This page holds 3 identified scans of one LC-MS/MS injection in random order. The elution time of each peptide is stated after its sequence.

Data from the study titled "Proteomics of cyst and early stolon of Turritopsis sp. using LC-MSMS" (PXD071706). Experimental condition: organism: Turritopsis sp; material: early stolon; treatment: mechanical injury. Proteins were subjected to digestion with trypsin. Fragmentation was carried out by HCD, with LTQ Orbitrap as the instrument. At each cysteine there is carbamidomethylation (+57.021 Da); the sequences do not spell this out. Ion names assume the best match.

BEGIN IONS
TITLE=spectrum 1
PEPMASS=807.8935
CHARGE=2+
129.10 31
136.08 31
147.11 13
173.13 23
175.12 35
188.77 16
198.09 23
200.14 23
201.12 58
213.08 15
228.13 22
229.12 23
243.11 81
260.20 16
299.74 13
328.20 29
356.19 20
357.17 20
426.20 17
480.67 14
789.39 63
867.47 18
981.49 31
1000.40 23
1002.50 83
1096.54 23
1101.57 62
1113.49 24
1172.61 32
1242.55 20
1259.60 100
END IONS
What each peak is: y1-H2O = 129.10 | Imm-Y = 136.08 | y1 = 147.11 | b3 = 243.11 | y2 = 260.20 | a4 = 328.20 | b4 = 356.19 | y8 = 867.47 | y9 = 981.49 | y10 = 1096.54 | y11-NH3 = 1242.55 | y11 = 1259.60
Assignment: AGNIYDNGTTSFNLK
How sure: confident
Next best: none in contention
Retention time: 39.8 min

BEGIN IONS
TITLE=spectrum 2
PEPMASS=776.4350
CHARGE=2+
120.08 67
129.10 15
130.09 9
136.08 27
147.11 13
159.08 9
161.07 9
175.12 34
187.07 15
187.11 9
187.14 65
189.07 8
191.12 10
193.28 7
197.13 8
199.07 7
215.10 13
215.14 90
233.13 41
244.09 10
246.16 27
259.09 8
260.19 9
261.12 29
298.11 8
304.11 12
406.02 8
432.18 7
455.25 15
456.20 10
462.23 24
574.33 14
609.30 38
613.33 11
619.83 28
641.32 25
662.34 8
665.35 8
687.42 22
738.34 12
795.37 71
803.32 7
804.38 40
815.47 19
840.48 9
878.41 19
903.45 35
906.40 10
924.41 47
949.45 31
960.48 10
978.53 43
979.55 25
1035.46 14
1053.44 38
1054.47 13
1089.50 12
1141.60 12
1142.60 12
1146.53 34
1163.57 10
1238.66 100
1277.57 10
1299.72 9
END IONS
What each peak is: Imm-Y = 136.08 | y1 = 175.12 | a2 = 187.14 | b2-H2O = 197.13 | b2 = 215.14 | b5 = 574.33 | y10^2 = 619.83 | y6 = 687.42 | y7 = 815.47 | b8 = 978.53 | y9 = 1141.60 | y9 M+1 = 1142.60 | y10 = 1238.66
Assignment: TLVPYYQLTQAVR
How sure: confident
Next best: none in contention
Retention time: 50.0 min

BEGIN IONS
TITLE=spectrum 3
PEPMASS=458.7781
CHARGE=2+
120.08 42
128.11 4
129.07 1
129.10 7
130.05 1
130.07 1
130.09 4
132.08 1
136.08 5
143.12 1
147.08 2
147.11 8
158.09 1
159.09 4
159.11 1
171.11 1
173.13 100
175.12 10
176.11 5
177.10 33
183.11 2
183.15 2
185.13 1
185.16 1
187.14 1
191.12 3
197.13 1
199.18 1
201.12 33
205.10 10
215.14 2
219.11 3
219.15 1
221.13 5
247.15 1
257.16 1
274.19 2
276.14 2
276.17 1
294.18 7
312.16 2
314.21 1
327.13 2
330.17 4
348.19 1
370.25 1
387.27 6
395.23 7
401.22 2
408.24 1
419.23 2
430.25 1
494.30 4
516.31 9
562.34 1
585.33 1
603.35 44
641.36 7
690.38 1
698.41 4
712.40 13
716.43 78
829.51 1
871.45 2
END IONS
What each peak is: y1-NH3 = 158.09 | a2 = 173.13 | y1 = 175.12 | b2-H2O = 183.11 | b2 = 201.12 | y2-NH3 = 257.16 | y2 = 274.19 | int(LSE-H2O) = 312.16 | b3 = 314.21 | int(LSE) = 330.17 | y3-NH3 = 370.25 | y3 = 387.27 | y4 = 516.31 | y5-H2O = 585.33 | y5 = 603.35 | y6-H2O = 698.41 | y6 = 716.43 | y7 = 829.51
Assignment: SILSELVR
How sure: fairly confident
Next best: none in contention
Retention time: 47.7 min